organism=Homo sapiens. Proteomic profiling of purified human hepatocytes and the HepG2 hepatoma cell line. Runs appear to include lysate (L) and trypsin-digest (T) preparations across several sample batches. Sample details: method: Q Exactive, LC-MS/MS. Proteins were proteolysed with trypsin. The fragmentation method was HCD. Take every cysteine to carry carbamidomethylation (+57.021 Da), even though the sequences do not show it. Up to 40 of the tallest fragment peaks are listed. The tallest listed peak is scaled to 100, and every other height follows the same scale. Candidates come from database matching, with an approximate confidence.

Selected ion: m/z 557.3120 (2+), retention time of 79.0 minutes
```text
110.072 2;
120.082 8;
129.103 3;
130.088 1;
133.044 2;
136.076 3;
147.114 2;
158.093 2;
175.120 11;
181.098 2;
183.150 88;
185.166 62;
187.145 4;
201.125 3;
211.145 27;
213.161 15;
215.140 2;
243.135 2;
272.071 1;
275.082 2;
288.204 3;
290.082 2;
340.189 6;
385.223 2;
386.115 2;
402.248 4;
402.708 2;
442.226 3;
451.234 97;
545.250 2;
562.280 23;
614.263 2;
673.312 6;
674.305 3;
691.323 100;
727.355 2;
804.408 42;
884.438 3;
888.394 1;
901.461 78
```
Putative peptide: VIPIQ(deam)CNIR
Chance of being right: 99%
Alternatives: n/a
Elemental formula: C48H84N14O14S | Calculated mass: 1112.6012 Da | Share of listed intensity explained: 92% | Backbone bonds with an ion: 7 of 8 | Species: Homo sapiens | Precursor neutral mass: 1112.609 Da | Order not shown by the fragments: V1-I2
Peak annotations:
```text
110.072 2 (?);
120.082 8 (?);
129.103 3 (?);
130.088 1 (?);
133.044 2 (imm(C(cam)));
136.076 3 (?);
147.114 2 (?);
158.093 2 (y1-NH3);
175.120 11 (y1);
181.098 2 (?);
183.150 88 (internal-IP-CO);
185.166 62 (a2);
187.145 4 (?);
201.125 3 (?);
211.145 27 (internal-IP);
213.161 15 (b2);
215.140 2 (internal-IQ(deam)-CO);
243.135 2 (internal-IQ(deam));
272.071 1 (?);
275.082 2 (internal-CN);
288.204 3 (y2);
290.082 2 (internal-Q(deam)C);
340.189 6 (internal-PIQ(deam));
385.223 2 (y3-NH3);
386.115 2 (?);
402.248 4 (y3);
402.708 2 (y6 2+);
442.226 3 (?);
451.234 97 (y7 2+);
545.250 2 (y4-NH3);
562.280 23 (y4);
614.263 2 (internal-PIQ(deam)CN);
673.312 6 (?);
674.305 3 (?);
691.323 100 (y5);
727.355 2 (?);
804.408 42 (y6);
884.438 3 (y7-NH3);
888.394 1 (?);
901.461 78 (y7)
```